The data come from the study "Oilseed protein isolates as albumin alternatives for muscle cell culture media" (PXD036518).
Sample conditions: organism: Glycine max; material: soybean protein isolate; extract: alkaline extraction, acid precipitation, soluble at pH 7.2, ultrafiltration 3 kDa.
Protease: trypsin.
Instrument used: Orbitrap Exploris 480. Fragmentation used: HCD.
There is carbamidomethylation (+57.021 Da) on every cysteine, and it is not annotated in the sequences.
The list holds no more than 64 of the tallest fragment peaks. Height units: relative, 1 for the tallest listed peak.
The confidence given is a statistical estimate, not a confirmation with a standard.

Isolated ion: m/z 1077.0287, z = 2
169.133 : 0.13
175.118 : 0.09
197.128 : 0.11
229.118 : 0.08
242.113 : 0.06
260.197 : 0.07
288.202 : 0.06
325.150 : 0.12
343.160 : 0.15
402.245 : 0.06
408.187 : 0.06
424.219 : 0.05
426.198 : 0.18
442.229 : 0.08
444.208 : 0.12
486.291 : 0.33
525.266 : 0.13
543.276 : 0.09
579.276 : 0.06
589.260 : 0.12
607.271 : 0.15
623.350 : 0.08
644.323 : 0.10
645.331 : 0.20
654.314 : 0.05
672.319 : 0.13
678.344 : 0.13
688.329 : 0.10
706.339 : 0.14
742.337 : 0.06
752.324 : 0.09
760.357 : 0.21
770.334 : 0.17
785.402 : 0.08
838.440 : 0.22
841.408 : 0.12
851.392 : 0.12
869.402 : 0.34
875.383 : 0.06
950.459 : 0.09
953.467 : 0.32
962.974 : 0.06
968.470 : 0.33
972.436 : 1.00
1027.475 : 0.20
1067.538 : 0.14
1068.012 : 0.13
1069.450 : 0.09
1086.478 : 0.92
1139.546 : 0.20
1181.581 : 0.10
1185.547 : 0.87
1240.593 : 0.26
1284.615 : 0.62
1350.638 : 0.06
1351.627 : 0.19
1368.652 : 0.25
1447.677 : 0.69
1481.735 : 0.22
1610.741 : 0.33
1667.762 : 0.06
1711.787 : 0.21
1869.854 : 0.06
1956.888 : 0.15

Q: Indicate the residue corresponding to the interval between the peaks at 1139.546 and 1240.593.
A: A gap of 101.047 fits threonine (T), residue mass 101.048.

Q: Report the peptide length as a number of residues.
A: Residue count: 19.

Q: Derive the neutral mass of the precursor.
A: The neutral mass is 2152.043 Da, from (m/z − 1.00728) × 2.

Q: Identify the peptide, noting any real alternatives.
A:
1. VESEGGLIQTWN[Deamidated]SQHPELK (98%)

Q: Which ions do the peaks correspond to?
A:
  486.291 y4
  953.467 y8
  1240.593 y10
  1368.652 y11
  838.440 y7
  1481.735 y12
  1139.546 y9
  1351.627 y11-17
  1068.012 parent-18^2
  672.319 b7
  644.323 a7
  623.350 y5
  785.402 b8
  229.118 b2
  260.197 y2
  1350.638 y11-18
  1667.762 b15
  962.974 y17^2
  654.314 b7-18

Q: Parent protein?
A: Glycinin G4 (GY4, P02858, Glycine max), residues 46 to 64.

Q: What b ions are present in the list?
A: b2, b7, b8 and b15.

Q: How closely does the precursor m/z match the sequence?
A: The mass error is -0.4 ppm, as the calculated m/z is 1077.0291.

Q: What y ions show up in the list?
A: y2, y4, y5, y7, y8, y9, y10, y11, y12 and y17.